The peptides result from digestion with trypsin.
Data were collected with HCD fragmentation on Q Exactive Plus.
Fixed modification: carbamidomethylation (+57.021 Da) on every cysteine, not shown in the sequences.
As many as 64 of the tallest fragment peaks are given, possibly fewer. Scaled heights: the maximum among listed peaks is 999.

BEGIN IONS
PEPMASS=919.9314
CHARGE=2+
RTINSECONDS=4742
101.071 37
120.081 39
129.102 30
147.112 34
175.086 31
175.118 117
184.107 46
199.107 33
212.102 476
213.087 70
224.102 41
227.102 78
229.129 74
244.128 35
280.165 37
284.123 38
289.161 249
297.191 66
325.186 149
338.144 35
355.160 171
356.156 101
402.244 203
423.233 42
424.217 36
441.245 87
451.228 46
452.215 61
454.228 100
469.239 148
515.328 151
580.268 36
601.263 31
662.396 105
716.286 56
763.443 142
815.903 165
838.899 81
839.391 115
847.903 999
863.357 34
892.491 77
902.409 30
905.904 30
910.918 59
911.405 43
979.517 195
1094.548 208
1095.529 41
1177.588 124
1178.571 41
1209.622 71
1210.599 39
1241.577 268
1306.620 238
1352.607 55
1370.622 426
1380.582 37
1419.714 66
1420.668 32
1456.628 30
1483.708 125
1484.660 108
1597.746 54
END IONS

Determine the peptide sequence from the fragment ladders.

The 2+ precursor at m/z 919.9314 corresponds to a neutral mass of 1837.848 Da.

y ions: C-terminus first, starting mass water plus a proton (19.018):
y1 175.118: +156.100 = R
y2 289.161: +114.043 = N
y3 402.244: +113.083 = L/I
y4 515.328: +113.084 = L/I
y5 662.396: +147.068 = F
y6 763.443: +101.047 = T
y7 892.491: +129.048 = E
y8 979.517: +87.026 = S
y9 1094.548: +115.031 = D
y10 1241.577: +147.029 = M(+15.99)
y11 1370.622: +129.045 = E
y12 1483.708: +113.086 = L/I
y13 1597.746: +114.038 = N
Final y -> MH+: 241.11 = a gap (residues unknown)

b series, read from the N-terminus, starting from a proton (1.007):
b? 356.156: +355.149 = a gap (residues unknown)
b? 469.239: +113.083 = L/I

From these steps alone: {241.11}NLEM[Oxidation]DSETFLLNR. L stands for leucine or isoleucine, which have the same mass.

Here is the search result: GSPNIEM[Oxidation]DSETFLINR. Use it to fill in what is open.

GSP accounts for the 241.11 gap (calc. 241.106).
Calculated mass 1837.852 Da; observed 1837.848 Da.

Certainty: high
Fragment assignments: 120.081 (imm. F) | 175.118 (y1) | 184.107 (PN-CO internal) | 212.102 (PN internal) | 224.102 (b3-H2O) | 289.161 (y2) | 325.186 (PNI internal) | 338.144 (b4-H2O) | 356.156 (b4) | 402.244 (y3) | 441.245 (a5) | 451.228 (b5-H2O) | 452.215 (b5-NH3) | 454.228 (PNIE internal) | 469.239 (b5) | 515.328 (y4) | 580.268 (b6-H2O) | 601.263 (PNIEM[Oxidation] internal) | 662.396 (y5) | 716.286 (PNIEM[Oxidation]D internal) | 763.443 (y6) | 815.903 (y14-CH4SO 2+) | 838.899 (y14-H2O 2+) | 839.391 (y14-NH3 2+) | 847.903 (y14 2+) | 892.491 (y7) | 910.918 (prec-H2O 2+) | 979.517 (y8) | 1094.548 (y9) | 1177.588 (y10-CH4SO) | 1241.577 (y10) | 1306.620 (y11-CH4SO) | 1352.607 (y11-H2O) | 1370.622 (y11) | 1419.714 (y12-CH4SO) | 1483.708 (y12) | 1597.746 (y13)